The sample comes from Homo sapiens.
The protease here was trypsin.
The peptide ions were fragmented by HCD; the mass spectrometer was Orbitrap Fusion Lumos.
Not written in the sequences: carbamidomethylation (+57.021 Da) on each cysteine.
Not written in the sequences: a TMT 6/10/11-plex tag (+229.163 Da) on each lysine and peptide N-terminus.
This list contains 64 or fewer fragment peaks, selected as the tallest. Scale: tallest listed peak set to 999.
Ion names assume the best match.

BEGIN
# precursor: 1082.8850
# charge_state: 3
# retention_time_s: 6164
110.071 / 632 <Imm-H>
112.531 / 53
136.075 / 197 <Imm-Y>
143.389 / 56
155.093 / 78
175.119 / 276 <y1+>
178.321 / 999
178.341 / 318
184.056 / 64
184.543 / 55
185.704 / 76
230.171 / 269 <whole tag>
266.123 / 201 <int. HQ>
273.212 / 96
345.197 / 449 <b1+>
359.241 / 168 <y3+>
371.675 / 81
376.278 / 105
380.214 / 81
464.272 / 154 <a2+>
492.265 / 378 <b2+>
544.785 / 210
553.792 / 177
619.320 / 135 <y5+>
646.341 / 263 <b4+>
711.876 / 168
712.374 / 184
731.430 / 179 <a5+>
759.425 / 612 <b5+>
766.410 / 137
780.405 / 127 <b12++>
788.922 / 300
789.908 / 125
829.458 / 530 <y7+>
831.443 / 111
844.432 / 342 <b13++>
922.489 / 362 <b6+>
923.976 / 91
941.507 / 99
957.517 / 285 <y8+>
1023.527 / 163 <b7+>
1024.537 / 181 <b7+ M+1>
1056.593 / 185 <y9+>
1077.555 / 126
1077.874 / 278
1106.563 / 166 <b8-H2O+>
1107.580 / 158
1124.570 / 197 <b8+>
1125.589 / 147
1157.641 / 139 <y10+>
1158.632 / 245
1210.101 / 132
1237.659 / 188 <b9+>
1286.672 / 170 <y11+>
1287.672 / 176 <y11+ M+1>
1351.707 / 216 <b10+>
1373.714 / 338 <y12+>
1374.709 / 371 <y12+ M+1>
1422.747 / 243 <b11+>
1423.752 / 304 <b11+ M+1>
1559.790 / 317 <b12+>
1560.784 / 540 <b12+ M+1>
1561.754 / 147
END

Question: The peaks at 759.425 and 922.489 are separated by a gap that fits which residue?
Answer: A residue mass of 163.063, that of tyrosine (Y), matches the observed gap of 163.064.

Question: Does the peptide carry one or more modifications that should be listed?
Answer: No modification to report.

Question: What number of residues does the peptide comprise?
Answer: Residues: 26.

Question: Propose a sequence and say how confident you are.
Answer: DFPGIYTTINAHQWSETVQPIMEALR
Estimated confidence: very strong, 99%

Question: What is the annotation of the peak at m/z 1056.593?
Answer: At m/z 1056.593 the ion is y9+, which denotes the last 9 residues (VQPIMEALR), charge 1+.

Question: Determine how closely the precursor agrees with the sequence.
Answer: The error is -1.6 ppm relative to the theoretical m/z of 1082.8867.